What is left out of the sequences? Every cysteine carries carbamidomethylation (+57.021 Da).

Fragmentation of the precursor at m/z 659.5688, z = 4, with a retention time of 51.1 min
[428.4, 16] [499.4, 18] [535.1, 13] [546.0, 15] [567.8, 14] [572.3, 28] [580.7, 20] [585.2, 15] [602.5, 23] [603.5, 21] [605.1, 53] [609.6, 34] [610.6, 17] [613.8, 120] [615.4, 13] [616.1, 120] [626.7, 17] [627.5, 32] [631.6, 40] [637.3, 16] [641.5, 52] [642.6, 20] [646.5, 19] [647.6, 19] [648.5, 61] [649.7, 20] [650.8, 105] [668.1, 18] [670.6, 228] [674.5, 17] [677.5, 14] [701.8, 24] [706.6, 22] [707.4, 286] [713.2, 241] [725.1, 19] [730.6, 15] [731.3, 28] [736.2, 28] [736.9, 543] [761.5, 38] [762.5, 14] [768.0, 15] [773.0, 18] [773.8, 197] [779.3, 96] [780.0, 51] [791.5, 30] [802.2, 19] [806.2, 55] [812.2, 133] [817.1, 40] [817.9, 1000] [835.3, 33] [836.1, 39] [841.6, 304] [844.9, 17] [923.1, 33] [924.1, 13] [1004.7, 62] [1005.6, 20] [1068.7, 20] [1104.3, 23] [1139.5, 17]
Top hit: IADQAQYNQMHMLSNKSASQNVR via the M+1 peak
Certainty: 85%
Next best: IADQAQYNQMHMLSDKSASQNVR (confidence 5%)
More than one sequence is compatible with the scan.
Modified residues: none
Intensity explained: 53%
Cleavages seen: 11 of 22
Neutral mass: 2634.246 Da (M+1 peak)
Stretches of unproven order: N8-M10, L13-K16, S17-R23
Annotated peaks, assuming the first: 602.5 -> y11^2+; 627.5 -> b6; 650.8 -> b11^2+; 707.4 -> b12-H2O^2+ or b19^3+; 736.9 -> y13^2+; 761.5 -> y7; 762.5 -> y7 isotope; 779.3 -> y20^3+; 817.9 -> y21^3+; 841.6 -> y22^3+; 923.1 -> y16^2+; 1068.7 -> y18^2+; 1104.3 -> y19^2+

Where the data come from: The sample analysed here came from Borreliella burgdorferi. Experimental condition: run type: fraction series; strain: B31-5A4; material: cell lysate; medium: BSK-II medium; extract: glycerol gradient 10-40% fraction; fraction: fraction 1. The enzyme used for digestion was trypsin. Fragmentation by CID; spectra measured on LTQ Orbitrap Velos. MS2 resolution: low (0.5 m/z tolerance).